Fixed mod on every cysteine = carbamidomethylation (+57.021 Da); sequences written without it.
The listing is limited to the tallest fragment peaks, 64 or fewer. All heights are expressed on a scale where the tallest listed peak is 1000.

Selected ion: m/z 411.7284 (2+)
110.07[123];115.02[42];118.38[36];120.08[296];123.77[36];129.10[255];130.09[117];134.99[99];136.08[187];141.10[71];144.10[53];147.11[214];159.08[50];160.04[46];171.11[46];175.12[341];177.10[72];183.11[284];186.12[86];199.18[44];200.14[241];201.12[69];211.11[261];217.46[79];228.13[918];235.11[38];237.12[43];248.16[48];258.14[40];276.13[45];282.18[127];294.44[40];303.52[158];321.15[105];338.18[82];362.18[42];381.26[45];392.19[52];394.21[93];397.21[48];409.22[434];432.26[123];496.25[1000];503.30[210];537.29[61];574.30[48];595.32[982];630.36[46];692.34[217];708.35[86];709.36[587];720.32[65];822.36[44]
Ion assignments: 175.12 [y1], 338.18 [y2], 409.22 [y3], 496.25 [y4], 595.32 [y5], 709.36 [y6], 228.13 [b2], 321.15 [y2-NH3], 392.19 [y3-NH3], 692.34 [y6-NH3], 211.11 [b2-NH3], 397.21 [b4-NH3], 200.14 [a2], 159.08 [int(SA)], 235.11 [int(AY)], 258.14 [int(VSA)], 136.08 [imm Y]
Possible identities:
#1 LNVSAYR (high)
Explained intensity: 62%
Cleavages seen: 6 of 6
From protein: Large ribosomal subunit protein uL1 (rplA, A0ABT6T9A1)
Precursor neutral mass: 821.442 Da

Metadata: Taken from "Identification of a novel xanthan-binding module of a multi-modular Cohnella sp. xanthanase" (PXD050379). Taxon: Cohnella sp. Culture supernatants in LDS buffer, short NuPAGE run, in-gel trypsin digestion; nanoLC C18 110 min gradient on Q Exactive HF-X, positive DDA HCD; MaxQuant LFQ. The sample: strain: 56 VKM B-36720; genome: JAZDQE000000000; material: culture supernatant (secretome); extract: in-gel tryptic digest. Digest: trypsin. Fragmented by HCD.